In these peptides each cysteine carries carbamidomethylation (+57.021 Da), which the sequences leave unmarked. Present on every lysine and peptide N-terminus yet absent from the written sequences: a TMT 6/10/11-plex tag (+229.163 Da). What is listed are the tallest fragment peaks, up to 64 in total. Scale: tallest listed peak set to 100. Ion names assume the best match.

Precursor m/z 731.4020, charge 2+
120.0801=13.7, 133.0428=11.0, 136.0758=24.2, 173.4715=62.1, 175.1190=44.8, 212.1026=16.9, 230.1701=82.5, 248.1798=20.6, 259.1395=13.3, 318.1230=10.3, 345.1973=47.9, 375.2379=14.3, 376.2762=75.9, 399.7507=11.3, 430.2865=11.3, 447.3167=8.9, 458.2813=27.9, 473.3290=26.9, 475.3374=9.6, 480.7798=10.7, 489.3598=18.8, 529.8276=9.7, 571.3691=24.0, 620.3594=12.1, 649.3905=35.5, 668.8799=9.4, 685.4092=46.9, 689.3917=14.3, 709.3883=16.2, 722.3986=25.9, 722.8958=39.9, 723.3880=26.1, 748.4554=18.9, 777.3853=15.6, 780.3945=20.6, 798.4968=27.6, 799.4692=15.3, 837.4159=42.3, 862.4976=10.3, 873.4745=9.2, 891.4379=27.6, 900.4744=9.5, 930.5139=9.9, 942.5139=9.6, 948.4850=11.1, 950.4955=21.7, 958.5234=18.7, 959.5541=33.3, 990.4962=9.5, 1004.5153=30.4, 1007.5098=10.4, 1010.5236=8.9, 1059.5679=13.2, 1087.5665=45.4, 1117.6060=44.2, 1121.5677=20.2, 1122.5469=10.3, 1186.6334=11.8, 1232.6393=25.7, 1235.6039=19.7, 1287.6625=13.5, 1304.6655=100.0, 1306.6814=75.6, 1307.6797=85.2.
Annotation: {"y1 +R": 175.1190, "y3 +VT": 375.2379, "y6 +LCE": 777.3853, "y7 +N": 891.4379, "y8 +L": 1004.5153, "y9 +L": 1117.6060, "b1 +D": 345.1973, "b2 +L": 458.2813, "b3 +L": 571.3691, "b4 +N": 685.4092, "b5 +L": 798.4968, "b6 +C": 958.5234, "b7 +E": 1087.5665, "b8 +V": 1186.6334, "y2-NH3": 259.1395, "a2": 430.2865, "a7": 1059.5679, "prec-H2O^2+": 722.3986, "prec-NH3^2+": 722.8958, "Imm-C(cam)": 133.0428, "tag ion": 230.1701}
Proposed peptide: DLLNLCEVTR
Posterior probability: 99%
Mods: only the fixed ones; Formula: C59[13C]4H109N16[15N]O20S; Intensity explained: 38%; Bond coverage: 9 of 9; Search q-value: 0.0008; From protein: Uncharacterized protein (CHLRE_03g146487v5, A8J2W2); Residues: 520-529; Measured neutral mass: 1460.789 Da; Order taken from the database: none

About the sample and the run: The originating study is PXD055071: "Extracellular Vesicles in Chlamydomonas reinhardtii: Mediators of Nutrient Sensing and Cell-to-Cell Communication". The sample derives from Chlamydomonas reinhardtii. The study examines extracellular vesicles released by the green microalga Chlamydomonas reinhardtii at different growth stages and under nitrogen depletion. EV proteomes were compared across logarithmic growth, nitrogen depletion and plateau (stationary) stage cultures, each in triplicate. Sample conditions: material: extracellular vesicles from culture medium. Proteins were cut into peptides with trypsin. The mass spectrometer used was Orbitrap Fusion, with HCD as the fragmentation method.